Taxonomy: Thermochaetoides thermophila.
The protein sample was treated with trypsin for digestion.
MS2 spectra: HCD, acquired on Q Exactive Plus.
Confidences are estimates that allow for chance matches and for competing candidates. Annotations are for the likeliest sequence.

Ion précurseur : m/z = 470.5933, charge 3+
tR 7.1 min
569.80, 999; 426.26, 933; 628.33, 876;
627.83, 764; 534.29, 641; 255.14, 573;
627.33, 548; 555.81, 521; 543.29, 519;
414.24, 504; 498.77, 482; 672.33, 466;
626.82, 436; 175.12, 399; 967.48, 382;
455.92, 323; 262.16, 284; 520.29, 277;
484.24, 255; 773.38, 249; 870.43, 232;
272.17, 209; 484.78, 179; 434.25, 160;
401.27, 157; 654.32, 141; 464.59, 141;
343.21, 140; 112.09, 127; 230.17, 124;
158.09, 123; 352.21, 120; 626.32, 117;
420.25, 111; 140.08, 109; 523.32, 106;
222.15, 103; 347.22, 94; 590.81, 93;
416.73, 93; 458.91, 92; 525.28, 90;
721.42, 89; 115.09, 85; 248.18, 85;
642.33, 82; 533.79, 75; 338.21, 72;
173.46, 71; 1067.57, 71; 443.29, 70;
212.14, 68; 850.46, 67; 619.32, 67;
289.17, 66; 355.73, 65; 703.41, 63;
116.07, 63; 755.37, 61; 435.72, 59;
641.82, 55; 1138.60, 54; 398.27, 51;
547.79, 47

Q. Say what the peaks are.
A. y1 +R 175.12 | y2 +P 272.17 | y3 +A 343.21 | y4 +A 414.24 | y5 +E 543.29 | y6 +E 672.33 | y7 +T 773.38 | y8 +P 870.43 | y8(2+) 435.72 | y9 +P 967.48 | y9(2+) 484.24 | b2 +[TMT6plex]-GR 443.29 | b2(2+) 222.15 | b6(2+) 434.25 | b7(2+) +E 498.77 | b8 +A 1067.57 | b8(2+) 534.29 | b9 +A 1138.60 | b9(2+) 569.80 | y1-NH3 158.09 | y2-NH3 255.14 | y5-H2O 525.28 | y6-H2O 654.32 | y7-H2O 755.37 | b2-NH3 426.26 | b3-NH3 523.32 | b3-NH3(2+) 262.16 | b5-NH3 721.42 | b6-NH3 850.46 | p-H2O(3+) 464.59 | imm(R-NH3) 112.09 | tag ion 230.17

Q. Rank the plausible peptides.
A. [TMT6plex]-GRPPTEEAAPR
Confidence: 99%